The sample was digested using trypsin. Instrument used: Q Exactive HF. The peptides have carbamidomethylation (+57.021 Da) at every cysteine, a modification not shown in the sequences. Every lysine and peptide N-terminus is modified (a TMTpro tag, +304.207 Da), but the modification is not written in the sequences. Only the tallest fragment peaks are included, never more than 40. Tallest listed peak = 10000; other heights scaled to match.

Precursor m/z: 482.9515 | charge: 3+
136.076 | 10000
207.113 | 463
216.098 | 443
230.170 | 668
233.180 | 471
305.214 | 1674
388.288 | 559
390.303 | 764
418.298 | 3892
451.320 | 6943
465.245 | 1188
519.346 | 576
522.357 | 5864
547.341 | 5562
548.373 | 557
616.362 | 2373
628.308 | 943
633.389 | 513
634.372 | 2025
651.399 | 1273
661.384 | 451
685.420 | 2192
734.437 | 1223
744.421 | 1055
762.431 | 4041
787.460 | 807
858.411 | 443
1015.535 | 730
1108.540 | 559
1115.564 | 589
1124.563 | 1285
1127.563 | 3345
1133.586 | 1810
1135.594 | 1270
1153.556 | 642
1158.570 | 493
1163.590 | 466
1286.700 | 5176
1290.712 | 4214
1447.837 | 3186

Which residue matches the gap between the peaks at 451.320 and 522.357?
For a gap of 71.037, the match is alanine (A), with residue mass 71.037.

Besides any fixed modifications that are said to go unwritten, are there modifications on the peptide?
Modifications to report: none.

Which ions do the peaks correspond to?
ion	m/z
y1	451.320
y2	522.357
y3	685.420
b1	418.298
b2	547.341
b3	634.372
b4	762.431
b3-H2O	616.362
b4-H2O	744.421
a1	390.303
a2	519.346
a4	734.437
int SQ	216.098
immonium Y	136.076
intact tag	305.214

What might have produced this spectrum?
LESQYAK (near certain, 99%)

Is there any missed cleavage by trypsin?
Zero missed sites.

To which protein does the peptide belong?
Dystonin (Dst, A0A8I5ZQD4), residues 858 to 864.